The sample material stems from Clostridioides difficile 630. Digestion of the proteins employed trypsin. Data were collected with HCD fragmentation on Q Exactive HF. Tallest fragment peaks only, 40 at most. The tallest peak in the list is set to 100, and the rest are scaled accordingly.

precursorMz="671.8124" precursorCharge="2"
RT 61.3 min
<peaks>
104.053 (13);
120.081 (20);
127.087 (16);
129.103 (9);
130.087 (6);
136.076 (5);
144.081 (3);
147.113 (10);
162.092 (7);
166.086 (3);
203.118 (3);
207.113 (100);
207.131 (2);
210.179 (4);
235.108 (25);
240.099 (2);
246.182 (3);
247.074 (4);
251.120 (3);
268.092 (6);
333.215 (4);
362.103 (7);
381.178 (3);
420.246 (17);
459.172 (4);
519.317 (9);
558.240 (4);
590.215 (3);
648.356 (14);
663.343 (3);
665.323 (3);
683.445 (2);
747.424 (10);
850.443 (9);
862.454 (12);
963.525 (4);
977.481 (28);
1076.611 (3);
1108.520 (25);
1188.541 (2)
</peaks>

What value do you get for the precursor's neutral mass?
1341.610 Da, which is the difference m/z − 1.00728 multiplied by 2.

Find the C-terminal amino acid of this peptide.
Lysine, written K.

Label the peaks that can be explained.
147.11 -> y1, 246.18 -> y2, 333.22 -> y3, 420.25 -> y4, 519.32 -> y5, 648.36 -> y6, 747.42 -> y7, 862.45 -> y8, 977.48 -> y9, 1108.52 -> y10, 235.11 -> b2, 129.10 -> y1-18, 130.09 -> y1-17, 207.11 -> a2, 247.07 -> internal MD, 362.10 -> internal MDD, 459.17 -> internal DDVE, 104.05 -> imm(M), 120.08 -> imm(F)

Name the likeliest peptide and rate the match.
SFMDDVEVSSVK (very high)

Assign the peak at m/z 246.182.
m/z 246.182: y2, the last 2 residues (VK), charge 1+.